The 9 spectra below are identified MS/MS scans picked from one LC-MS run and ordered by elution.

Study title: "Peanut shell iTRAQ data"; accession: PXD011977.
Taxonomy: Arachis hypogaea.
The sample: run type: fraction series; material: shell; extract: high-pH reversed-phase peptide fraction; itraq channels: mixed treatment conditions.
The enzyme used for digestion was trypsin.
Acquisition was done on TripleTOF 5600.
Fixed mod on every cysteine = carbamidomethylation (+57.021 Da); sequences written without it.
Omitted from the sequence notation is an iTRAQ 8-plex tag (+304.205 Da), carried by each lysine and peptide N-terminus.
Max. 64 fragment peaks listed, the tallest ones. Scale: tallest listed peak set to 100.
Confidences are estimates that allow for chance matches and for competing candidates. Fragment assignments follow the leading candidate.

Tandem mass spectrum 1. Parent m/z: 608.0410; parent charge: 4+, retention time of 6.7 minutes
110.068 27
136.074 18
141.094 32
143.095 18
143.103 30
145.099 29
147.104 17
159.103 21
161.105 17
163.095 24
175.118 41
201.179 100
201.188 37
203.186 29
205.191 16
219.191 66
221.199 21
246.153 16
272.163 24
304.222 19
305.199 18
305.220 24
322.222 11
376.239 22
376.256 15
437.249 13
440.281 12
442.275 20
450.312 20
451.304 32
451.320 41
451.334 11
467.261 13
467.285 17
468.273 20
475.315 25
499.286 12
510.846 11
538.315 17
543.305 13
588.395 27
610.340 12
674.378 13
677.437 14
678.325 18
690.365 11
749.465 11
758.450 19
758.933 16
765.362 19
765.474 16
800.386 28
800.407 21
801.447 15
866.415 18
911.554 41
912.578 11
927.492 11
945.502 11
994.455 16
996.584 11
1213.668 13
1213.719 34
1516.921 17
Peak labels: 136.074 immonium Y; 175.118 y1; 272.163 b2²⁺; 442.275 b1; 678.325 y5; 765.362 y6; 866.415 y7; 927.492 b6-H2O; 945.502 b6; 994.455 y8
Peptide matches:
* HTPGTFTNQM(+15.99)QTSYNEPR: probable, 90%
Theoretical neutral mass: 2428.1384 Da
Bonds covered: 8 of 17

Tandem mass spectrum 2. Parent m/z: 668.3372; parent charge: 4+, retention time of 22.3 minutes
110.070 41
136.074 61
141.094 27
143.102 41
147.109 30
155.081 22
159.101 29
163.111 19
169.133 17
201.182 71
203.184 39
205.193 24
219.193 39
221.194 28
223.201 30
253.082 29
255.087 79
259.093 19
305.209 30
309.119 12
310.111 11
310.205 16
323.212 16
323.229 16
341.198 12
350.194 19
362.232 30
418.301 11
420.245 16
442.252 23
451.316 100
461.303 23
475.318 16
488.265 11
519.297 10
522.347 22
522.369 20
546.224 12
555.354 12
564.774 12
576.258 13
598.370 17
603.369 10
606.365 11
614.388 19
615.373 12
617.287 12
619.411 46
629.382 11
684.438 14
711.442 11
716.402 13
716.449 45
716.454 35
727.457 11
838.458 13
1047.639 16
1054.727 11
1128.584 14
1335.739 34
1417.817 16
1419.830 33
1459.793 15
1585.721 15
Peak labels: 110.070 immonium H; 136.074 immonium Y; 305.209 intact tag; 451.316 y1; 555.354 b2; 564.774 b7²⁺; 727.457 y3
Peptide matches:
* HLEAEEDVDEDEEVIYK: probable, 90%
Theoretical neutral mass: 2669.3169 Da
Bonds covered: 4 of 16

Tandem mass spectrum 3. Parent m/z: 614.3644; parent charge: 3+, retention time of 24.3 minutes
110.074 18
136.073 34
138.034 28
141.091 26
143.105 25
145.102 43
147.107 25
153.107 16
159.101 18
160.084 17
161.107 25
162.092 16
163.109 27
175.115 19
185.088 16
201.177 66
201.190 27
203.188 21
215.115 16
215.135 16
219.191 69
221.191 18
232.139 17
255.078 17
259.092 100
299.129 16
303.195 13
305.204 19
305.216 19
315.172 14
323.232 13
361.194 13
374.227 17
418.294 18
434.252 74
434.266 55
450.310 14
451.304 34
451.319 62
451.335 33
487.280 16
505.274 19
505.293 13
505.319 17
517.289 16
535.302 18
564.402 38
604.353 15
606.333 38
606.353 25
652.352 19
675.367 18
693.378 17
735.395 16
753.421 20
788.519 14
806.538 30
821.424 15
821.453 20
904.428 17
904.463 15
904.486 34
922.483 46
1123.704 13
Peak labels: 434.252 b1; 451.304 y5-H2O²⁺; 451.319 y1; 517.289 b2-H2O; 535.302 b2; 564.402 y2; 606.333 b3; 675.367 b4-H2O; 693.378 b4; 788.519 y4-H2O; 806.538 y4; 821.424 b5; 904.463 b6-H2O; 922.483 b6
Peptide matches:
* ETASQTIELIK: secure, 99%
Theoretical neutral mass: 1840.0767 Da
Bonds covered: 9 of 10

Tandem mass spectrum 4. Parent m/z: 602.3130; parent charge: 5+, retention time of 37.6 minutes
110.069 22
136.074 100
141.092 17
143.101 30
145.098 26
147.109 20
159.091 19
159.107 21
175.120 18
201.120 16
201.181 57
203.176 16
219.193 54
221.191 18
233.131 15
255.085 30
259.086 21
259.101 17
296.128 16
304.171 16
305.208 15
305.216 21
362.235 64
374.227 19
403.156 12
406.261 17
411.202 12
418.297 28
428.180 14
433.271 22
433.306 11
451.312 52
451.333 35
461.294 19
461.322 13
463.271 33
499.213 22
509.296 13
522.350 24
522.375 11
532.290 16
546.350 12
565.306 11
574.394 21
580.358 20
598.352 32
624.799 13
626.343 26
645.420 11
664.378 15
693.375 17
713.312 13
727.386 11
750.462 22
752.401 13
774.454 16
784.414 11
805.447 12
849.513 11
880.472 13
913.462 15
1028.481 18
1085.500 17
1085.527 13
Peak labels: 136.074 immonium Y; 406.261 b1; 433.306 y1-H2O; 451.312 y1; 499.213 internal-PSENA; 509.296 y7-NH3²⁺; 522.350 y2; 598.352 a3; 626.343 b3; 727.386 b4; 750.462 y4; 784.414 b5; 913.462 b6; 1028.481 b7; 1085.500 b8
Peptide matches:
* TGYTGEDGFEISVPSENAVDLAK: probable, 90%
Theoretical neutral mass: 3006.5283 Da
Bonds covered: 10 of 22

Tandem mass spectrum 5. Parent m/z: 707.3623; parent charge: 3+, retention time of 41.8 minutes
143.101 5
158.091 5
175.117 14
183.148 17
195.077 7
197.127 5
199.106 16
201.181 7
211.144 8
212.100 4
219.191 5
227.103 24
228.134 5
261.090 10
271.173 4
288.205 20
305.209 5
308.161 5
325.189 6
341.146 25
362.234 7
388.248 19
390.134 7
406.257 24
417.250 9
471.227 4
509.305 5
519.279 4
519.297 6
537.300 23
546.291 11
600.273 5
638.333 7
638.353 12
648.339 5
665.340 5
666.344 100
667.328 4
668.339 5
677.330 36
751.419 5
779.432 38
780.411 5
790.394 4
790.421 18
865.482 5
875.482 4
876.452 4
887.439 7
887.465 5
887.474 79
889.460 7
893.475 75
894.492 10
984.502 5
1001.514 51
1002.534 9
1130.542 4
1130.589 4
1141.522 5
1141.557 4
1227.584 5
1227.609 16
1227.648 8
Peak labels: 158.091 y1-NH3; 175.117 y1; 183.148 internal-PI-CO; 199.106 internal-PE-CO; 211.144 internal-PI; 227.103 internal-PE; 228.134 internal-IN; 261.090 internal-ME; 271.173 y2-NH3; 288.205 y2; 325.189 internal-INP; 341.146 internal-NPE; 390.134 internal-MEE; 406.257 b1; 417.250 y3; 471.227 internal-PIME; 509.305 a2; 519.297 b2-H2O; 537.300 b2; 546.291 y4; 600.273 internal-PIMEE; 638.353 a3; 648.339 b3-H2O; 666.344 b3; 677.330 y5; 779.432 b4; 790.421 y6; 865.482 a5; 876.452 b5-NH3; 887.465 y7; 893.475 b5; 1001.514 y8; 1130.542 y9; 1227.609 y10
Peptide matches:
* TMEINPENPIMEELR: secure, 99%
Theoretical neutral mass: 2119.0596 Da
Bonds covered: 14 of 14

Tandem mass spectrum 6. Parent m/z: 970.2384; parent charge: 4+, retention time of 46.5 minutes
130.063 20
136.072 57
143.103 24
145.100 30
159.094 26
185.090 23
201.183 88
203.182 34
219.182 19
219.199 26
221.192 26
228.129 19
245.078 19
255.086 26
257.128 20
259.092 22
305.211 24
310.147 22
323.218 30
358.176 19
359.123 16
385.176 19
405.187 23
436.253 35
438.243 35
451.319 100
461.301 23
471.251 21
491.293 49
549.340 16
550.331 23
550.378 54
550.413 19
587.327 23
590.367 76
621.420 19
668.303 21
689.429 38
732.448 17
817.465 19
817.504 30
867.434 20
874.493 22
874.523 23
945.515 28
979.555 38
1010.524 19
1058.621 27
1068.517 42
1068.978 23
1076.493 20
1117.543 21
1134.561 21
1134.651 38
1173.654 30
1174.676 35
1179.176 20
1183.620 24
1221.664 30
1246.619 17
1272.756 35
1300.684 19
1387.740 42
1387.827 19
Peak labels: 159.094 immonium W; 305.211 intact tag; 451.319 y1; 491.293 b1; 550.378 y2; 590.367 b2; 621.420 y3; 689.429 b3; 732.448 y4-NH3; 874.523 b5; 979.555 y6; 1058.621 b7; 1068.517 y18²⁺; 1173.654 b8; 1387.740 b10
Peptide matches:
* WVVQGAIDVDIGANPSAEGGEEDEGVDDQAVK: probable, 90%
Theoretical neutral mass: 3876.9115 Da
Bonds covered: 12 of 31

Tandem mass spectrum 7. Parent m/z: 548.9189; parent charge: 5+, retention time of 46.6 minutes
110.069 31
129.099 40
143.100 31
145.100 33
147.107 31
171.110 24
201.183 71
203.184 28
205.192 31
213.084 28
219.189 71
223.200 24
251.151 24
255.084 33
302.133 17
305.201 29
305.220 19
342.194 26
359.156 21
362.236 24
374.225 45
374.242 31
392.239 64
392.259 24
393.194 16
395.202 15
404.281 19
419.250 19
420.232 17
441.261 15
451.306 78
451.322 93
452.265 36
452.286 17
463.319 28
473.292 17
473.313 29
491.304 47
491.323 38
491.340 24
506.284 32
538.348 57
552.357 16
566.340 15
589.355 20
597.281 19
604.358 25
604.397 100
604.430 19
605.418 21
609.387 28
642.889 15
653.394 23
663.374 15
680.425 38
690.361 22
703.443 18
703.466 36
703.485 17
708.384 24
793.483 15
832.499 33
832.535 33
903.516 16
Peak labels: 305.201 y3²⁺; 392.239 b1; 451.322 y1; 463.319 a2; 491.304 b2; 538.348 y2; 604.397 b3; 609.387 y3; 680.425 y4; 703.466 b4; 832.499 b5
Peptide matches:
* SVLVEPTSGNTGIGLAFIAASK: probable, 90%
Theoretical neutral mass: 2739.5632 Da
Bonds covered: 9 of 21

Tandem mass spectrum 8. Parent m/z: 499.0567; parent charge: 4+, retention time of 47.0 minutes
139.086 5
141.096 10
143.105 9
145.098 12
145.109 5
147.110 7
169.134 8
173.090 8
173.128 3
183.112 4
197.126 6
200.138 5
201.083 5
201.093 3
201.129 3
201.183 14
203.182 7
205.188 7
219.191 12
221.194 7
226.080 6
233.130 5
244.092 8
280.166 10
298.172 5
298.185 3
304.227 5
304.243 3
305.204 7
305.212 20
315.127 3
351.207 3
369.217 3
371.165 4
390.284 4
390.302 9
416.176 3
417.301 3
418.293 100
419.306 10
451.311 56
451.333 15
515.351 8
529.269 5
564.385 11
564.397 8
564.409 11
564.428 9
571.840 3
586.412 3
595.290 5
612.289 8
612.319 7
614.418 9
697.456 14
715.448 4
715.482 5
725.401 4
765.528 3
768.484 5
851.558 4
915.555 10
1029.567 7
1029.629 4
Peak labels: 305.212 intact tag; 315.127 internal-AEN; 390.302 a1; 416.176 internal-TAEN; 418.293 b1; 451.311 y1; 515.351 b2; 564.397 y2; 586.412 a3; 614.418 b3; 697.456 b4-H2O; 768.484 b5-H2O; 851.558 y5; 915.555 b6
Peptide matches:
* LPVTAENISSLLK: secure, 99%
Theoretical neutral mass: 1992.2081 Da
Bonds covered: 7 of 12

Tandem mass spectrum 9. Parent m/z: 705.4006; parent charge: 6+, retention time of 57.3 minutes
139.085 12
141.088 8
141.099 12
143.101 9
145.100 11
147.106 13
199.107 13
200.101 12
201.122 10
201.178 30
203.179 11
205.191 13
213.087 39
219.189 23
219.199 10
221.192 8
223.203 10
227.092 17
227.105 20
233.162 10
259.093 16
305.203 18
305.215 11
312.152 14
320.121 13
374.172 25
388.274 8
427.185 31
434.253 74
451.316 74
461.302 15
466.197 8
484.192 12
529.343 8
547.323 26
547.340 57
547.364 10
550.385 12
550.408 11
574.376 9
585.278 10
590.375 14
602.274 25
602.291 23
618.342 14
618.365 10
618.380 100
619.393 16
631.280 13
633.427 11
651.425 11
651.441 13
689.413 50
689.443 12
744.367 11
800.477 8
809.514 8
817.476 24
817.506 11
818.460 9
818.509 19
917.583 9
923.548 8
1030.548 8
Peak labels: 305.215 intact tag; 374.172 internal-PEF; 427.185 internal-PDVD; 434.253 b1; 451.316 y1; 547.340 b2; 550.385 y2; 590.375 a3; 618.380 b3; 633.427 y3-H2O; 651.441 y3; 689.413 b4; 809.514 y5; 817.476 b5; 818.460 y12-H2O²⁺; 923.548 y6
Peptide matches:
* ELAAQPDVDGFLVGGASLKPEFIDIINSATVK: probable, 90%
Theoretical neutral mass: 4226.3607 Da
Bonds covered: 10 of 31